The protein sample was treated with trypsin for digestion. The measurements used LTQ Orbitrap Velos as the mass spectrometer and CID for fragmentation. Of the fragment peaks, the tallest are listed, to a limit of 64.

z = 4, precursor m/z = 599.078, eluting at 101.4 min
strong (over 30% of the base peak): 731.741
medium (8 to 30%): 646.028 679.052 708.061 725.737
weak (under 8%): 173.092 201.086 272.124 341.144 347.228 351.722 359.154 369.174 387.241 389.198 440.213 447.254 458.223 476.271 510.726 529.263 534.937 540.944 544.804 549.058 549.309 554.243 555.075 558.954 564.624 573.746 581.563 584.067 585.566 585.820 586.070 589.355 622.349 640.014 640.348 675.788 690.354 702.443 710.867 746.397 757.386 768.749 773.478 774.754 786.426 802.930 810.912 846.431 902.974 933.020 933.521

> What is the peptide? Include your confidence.
- AQ(deam)ASVAPTDHSLKEAIALIQ(deam)SLK (98%)

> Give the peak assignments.
* 347.23 = y3
* 476.27 = y4
* 589.36 = y5
* 702.44 = y6
* 351.72 = y6^2
* 773.48 = y7
* 387.24 = y7^2
* 933.02 = y17^2
* 622.35 = y17^3
* 646.03 = y18^3
* 679.05 = y19^3
* 708.06 = y20^3
* 731.74 = y21^3
* 549.06 = y21^4
* 774.75 = y22^3
* 201.09 = b2
* 272.12 = b3
* 359.15 = b4
* 458.22 = b5
* 529.26 = b6
* 810.91 = b16^2
* 540.94 = b16^3
* 846.43 = b17^2
* 564.62 = b17^3
* 902.97 = b18^2
* 640.01 = b19^3
* 341.14 = b4-18
* 440.21 = b5-18
* 173.09 = a2
* 549.31 = y21^4 M+1
* 640.35 = b19^3 M+1
* 933.52 = y17^2 M+1